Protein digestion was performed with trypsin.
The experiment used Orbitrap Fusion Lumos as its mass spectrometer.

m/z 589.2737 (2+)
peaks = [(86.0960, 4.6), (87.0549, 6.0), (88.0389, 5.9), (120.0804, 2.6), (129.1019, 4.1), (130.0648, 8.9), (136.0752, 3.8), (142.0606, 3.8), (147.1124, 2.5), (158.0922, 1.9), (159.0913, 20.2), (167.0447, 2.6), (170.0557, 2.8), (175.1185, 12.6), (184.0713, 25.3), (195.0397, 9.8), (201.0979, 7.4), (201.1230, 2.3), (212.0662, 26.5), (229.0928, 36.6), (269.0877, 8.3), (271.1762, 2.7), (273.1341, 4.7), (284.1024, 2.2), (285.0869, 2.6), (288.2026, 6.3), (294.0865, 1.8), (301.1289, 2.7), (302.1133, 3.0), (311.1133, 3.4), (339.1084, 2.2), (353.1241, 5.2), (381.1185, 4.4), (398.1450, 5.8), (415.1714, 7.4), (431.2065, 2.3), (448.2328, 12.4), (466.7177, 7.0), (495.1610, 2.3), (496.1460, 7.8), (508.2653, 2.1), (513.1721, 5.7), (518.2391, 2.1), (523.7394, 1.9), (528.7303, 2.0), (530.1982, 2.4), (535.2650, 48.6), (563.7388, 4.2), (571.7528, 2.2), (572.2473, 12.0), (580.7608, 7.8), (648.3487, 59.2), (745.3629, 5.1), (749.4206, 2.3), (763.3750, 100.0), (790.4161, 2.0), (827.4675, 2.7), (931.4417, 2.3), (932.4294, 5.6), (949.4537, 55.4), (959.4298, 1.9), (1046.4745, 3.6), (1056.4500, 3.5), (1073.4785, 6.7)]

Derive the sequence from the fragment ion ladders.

The precursor m/z of 589.2737 at charge 2+ translates to a neutral mass of 1176.533 Da.

The y series is read from the C-terminus and starts from water plus a proton (19.018):
y1 175.1185: +156.1007 = R
y2 288.2026: +113.0841 = L/I
y3 448.2328: +160.0302 = C(+57.02)
y4 535.2650: +87.0322 = S
y5 648.3487: +113.0837 = L/I
y6 763.3750: +115.0263 = D
y7 949.4537: +186.0787 = W
Interval from the last y ion to the full peptide (MH+): 228.09 = a gap (could be M + P, or N + N, in either order)

b ladder from the N-terminus, baseline proton = 1.007:
b2 229.0928: +228.0855 = a gap (could be M + P, or N + N, in either order)
b3 415.1714: +186.0786 = W
b4 530.1982: +115.0268 = D

What the steps support is [228.0855 Da]WDLSC(cam)LR; they leave the rest open. Any L could be I.

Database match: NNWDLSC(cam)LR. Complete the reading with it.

228.0855 Da is NN, whose residues add up to 228.086.
Whole peptide: calculated 1176.535 Da, measured 1176.533.

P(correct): 99%
Peak assignments: 86.0960 [imm(L/I)] | 87.0549 [a1] | 88.0389 [imm(D)] | 158.0922 [y1-17] | 159.0913 [imm(W)] | 175.1185 [y1] | 201.0979 [a2] | 201.1230 [int. LS] | 212.0662 [b2-17] | 229.0928 [b2] | 271.1762 [y2-17] | 273.1341 [int. NW-28] | 288.2026 [y2] | 301.1289 [int. NW] | 302.1133 [int. WD] | 398.1450 [b3-17] | 415.1714 [b3] | 431.2065 [y3-17] | 448.2328 [y3] | 466.7177 [y7-17^2+] | 513.1721 [b4-17] | 518.2391 [y4-17] | 523.7394 [y8-17^2+] | 530.1982 [b4] | 535.2650 [y4] | 580.7608 [parent-17^2+] | 648.3487 [y5] | 745.3629 [y6-18] | 763.3750 [y6] | 931.4417 [y7-18] | 932.4294 [y7-17] | 949.4537 [y7] | 1046.4745 [y8-17]